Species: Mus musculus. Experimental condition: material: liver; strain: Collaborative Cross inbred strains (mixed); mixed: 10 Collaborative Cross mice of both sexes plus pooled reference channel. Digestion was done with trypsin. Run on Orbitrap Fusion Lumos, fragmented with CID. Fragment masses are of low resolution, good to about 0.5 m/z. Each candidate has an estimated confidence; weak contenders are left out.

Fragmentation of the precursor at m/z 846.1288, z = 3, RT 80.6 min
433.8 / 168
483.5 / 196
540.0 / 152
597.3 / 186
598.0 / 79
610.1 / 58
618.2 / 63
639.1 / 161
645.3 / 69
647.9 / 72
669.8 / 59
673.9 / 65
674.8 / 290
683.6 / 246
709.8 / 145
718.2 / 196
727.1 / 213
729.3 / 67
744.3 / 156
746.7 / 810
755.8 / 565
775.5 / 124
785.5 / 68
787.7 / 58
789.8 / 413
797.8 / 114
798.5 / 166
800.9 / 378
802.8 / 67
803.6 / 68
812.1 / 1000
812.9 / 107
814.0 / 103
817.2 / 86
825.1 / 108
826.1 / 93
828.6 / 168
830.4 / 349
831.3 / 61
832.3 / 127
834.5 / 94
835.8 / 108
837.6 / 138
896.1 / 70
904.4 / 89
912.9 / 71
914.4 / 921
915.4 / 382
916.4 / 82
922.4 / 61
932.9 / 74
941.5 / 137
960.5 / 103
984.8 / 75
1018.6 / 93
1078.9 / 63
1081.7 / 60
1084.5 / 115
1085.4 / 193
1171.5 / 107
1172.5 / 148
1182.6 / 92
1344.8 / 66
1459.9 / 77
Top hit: [TMT6plex]-SPLTTHVLDTASGLPAQGLC[Carbamidomethyl]LR - 0.99
PTMs: a TMT 6/10/11-plex tag on the N-terminus and carbamidomethylation on C20 | Elemental formula: C107[13C]4H187N30[15N]O34S | Matched intensity: 49% | Taxon: Mus musculus
Fragment annotation: 433.8 = b6++; 483.5 = b7++; 540.0 = b8++; 597.3 = b9++; 618.2 = y5; 647.9 = b10++; 683.6 = b11++; 727.1 = b12++; 746.7 = y6 or b13-H2O++; 755.8 = b13++; 812.1 = b14++; 835.8 = y16++; 904.4 = y17++; 914.4 = y8; 915.4 = y8 isotope; 1078.9 = b8; 1084.5 = y10; 1171.5 = y11